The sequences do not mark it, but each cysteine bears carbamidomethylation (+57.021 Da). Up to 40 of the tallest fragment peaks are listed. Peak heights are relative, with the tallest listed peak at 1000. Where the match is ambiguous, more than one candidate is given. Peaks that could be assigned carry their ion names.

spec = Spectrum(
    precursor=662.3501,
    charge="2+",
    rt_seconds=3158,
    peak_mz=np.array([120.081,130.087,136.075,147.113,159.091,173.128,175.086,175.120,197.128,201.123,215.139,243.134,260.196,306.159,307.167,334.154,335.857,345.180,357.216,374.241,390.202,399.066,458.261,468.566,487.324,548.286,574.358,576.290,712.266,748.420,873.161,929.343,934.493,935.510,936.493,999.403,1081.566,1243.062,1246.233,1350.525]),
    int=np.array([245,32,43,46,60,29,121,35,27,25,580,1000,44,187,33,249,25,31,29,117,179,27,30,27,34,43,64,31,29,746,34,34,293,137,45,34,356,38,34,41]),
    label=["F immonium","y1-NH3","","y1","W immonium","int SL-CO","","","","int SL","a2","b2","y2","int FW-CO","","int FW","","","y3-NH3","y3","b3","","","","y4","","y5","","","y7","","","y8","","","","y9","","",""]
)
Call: IEFWSSSLNIK
Probability: 99%
Mods: none | Precursor error: -1.1 ppm | Share of listed intensity explained: 83% | Cleavages seen: 8 of 10 | Source protein: Ras and Rab interactor 1 (RIN1, Q13671)

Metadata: Sampled organism(s): Homo sapiens. Which fragmentation method? HCD.